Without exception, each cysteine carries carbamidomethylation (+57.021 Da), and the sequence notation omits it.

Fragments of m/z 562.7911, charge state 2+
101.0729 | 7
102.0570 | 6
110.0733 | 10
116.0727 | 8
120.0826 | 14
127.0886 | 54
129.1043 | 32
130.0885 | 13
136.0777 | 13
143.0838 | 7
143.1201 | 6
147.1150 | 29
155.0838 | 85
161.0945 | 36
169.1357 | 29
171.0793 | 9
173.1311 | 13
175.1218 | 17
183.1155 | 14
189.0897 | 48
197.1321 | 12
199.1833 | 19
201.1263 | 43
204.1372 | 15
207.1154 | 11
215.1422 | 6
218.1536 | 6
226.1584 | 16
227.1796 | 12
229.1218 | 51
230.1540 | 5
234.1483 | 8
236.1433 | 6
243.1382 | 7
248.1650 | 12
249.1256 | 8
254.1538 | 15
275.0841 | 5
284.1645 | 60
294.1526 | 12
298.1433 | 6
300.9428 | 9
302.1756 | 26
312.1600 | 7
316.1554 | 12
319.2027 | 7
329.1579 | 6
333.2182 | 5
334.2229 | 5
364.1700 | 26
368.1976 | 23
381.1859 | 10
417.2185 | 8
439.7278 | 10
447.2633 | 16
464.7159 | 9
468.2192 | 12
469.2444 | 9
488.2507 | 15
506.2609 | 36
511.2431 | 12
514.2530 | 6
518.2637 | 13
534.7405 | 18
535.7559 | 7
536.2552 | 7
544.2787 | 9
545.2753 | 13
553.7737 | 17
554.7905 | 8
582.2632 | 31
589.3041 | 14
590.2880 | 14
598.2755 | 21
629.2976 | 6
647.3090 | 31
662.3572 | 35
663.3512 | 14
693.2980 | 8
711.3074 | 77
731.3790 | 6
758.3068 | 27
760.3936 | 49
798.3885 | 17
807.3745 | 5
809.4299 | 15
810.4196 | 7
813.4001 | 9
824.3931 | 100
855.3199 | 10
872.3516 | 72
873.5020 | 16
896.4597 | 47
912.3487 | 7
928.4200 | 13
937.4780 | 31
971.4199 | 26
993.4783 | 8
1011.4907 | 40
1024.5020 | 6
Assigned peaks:
mz,ion
229.1218,b2
896.4597,y8
201.1263,a2
1011.4907,y9
662.3572,y6
129.1043,y1-H2O
147.1150,y1
302.1756,y3-NH3
447.2633,y4
809.4299,y7
120.0826,Imm-F
130.0885,y1-NH3
248.1650,y2
316.1554,b3
439.7278,y8-H2O++
544.2787,y5-NH3
993.4783,y9-H2O
319.2027,y3
101.0729,Imm-Q
298.1433,b3-H2O
230.1540,y2-H2O
Putative IDs:
1. IDSFTNQATK | very strong
Modified residues: none
Elemental formula: C48H77N13O18
Calculated monoisotopic mass: 1123.5510 Da
Explained intensity: 23%
Backbone bonds with an ion: 8 of 9
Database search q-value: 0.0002
Protein match: Oxygen-insensitive NADPH nitroreductase (nfsA, A0AAW9JWX4)
Location: 215-224
Neutral mass: 1123.568 Da
Residues whose order the peaks leave open: T5-N6
Looks chimeric with: GPVNCSFCGK (2+), giving b2 155.0838, y2 204.1372, b3 254.1538, y3 364.1700, b4 368.1976, y4 511.2431, y5 598.2755, y6 758.3068, y7 872.3516, y8 971.4199

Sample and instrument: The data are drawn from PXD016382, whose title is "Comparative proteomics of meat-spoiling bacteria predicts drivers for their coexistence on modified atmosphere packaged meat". Conditions of this sample: material: bacterial cells; medium: meat simulation medium; time: exponential growth phase. Digestion enzyme: trypsin. Acquired on Q Exactive HF-X with HCD.